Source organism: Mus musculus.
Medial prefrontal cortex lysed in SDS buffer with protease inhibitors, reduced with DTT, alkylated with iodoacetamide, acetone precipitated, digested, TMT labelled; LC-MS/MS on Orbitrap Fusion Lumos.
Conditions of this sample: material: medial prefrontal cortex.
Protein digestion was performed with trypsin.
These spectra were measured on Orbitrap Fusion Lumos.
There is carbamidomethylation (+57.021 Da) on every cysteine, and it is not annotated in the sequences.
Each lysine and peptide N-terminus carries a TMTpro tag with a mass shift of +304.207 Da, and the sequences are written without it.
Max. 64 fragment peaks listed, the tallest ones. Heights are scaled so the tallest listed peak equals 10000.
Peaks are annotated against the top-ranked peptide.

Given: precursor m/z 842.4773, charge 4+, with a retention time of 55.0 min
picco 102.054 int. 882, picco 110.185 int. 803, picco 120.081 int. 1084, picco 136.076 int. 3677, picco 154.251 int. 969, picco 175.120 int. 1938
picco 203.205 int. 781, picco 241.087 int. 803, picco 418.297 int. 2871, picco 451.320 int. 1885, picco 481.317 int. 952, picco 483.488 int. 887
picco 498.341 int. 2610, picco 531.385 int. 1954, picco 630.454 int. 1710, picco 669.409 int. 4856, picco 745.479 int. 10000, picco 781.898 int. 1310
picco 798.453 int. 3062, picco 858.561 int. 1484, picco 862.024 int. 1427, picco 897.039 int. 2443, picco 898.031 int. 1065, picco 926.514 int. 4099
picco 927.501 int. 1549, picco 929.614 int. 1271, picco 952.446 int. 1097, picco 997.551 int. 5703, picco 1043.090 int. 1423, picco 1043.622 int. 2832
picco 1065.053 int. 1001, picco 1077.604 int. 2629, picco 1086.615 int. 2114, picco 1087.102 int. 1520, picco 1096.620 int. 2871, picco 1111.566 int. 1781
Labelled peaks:
y1 +R	175.120
y4 +PIL	498.341
y6 +GN	669.409
y7 +E	798.453
y8 +Q	926.514
y9 +A	997.551
y10 +V	1096.620
b1 +I	418.297
b2 +L	531.385
b3 +V	630.454
b4 +D	745.479
b5 +L	858.561
b6 +A	929.614
b15++	897.039
b17++ +YE	1043.090
b18++ +S	1086.615
y4-NH3	481.317
b18-H2O++	1077.604
immonium E	102.054
immonium Y	136.076
Shortlist: {"ILVDLANPSGRPALAYESVVAQEGNPILR": "99%"}
Modified residues: only the fixed ones; Elemental formula: C144[13C]7H249N39[15N]2O45; Calculated monoisotopic mass: 3365.8632 Da; Precursor mass error: +5.0 ppm; Protein's organism: Mus musculus; Measured neutral mass: 3365.880 Da